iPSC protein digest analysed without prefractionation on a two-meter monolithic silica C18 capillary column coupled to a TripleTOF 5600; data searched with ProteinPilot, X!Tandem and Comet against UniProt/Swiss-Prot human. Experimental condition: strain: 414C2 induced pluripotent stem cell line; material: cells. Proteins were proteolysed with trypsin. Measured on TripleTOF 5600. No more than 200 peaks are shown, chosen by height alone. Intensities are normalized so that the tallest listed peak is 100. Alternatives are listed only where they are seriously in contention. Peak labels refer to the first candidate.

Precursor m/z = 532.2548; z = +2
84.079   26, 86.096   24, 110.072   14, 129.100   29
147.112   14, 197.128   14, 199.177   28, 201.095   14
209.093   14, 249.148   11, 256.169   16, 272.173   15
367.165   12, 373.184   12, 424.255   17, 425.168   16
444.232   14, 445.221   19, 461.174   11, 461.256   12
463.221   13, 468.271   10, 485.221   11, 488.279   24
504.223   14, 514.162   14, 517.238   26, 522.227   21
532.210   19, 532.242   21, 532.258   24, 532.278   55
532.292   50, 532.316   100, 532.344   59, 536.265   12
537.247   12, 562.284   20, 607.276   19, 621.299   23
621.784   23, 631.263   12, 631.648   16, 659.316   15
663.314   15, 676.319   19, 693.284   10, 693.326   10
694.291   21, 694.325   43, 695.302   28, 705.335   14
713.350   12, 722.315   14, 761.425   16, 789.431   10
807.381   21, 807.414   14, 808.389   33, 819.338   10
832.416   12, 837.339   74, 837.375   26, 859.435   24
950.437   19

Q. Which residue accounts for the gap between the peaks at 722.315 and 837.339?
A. Spacing 115.024 -> aspartate (D), residue mass 115.027.

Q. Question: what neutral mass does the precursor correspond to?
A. (m/z − 1.00728) × 2 = 1062.495 Da.

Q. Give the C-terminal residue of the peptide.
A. Lysine [K].

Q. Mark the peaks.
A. y1 +K at 147.112, y5 at 463.221, y6 +V at 562.284, y7 +C[Carbamidomethyl] at 722.315, y8 +D at 837.339, y9 +I at 950.437, y8-H2O at 819.338, a2 at 199.177, prec++ at 532.258, L/I immonium at 86.096

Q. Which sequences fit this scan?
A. IIDC[Carbamidomethyl]VGSDGK
Match confidence: high, 99%

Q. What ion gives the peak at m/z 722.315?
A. m/z 722.315 is assigned as y7, that is, the last 7 residues (CVGSDGK), charge 1+.

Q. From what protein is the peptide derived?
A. Serine-protein kinase ATM (ATM, Q13315), residues 2701 to 2710.

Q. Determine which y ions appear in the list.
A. y1, y5, y6, y7, y8 and y9.

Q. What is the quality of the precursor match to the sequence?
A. Since the calculated m/z is 532.2581, the error works out to -6.1 ppm.